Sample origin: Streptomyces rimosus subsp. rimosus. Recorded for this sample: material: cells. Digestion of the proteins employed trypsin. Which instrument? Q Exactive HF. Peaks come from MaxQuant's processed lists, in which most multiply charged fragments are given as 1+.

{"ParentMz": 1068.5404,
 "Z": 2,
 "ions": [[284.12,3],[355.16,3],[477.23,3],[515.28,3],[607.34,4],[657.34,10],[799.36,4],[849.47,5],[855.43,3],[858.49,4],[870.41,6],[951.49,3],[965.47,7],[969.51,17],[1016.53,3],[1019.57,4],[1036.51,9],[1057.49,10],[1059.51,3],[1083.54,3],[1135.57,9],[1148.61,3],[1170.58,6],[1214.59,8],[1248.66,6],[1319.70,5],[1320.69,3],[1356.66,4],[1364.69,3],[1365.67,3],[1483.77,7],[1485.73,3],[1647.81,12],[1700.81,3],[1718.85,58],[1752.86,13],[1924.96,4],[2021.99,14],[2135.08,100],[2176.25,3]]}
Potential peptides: {"IAAQPVAEWIGVEDPQGEAR": 0.90}
PTMs: none
Monoisotopic mass: 2135.0647 Da
Matched intensity: 12%
Cleavages seen: 5 of 19
Taxon: Streptomyces rimosus
Precursor neutral mass: 2135.066 Da
What each peak is:
657.34: y6
1057.49: y10
1170.58: y11 +I
1356.66: y12 +W
1752.86: y16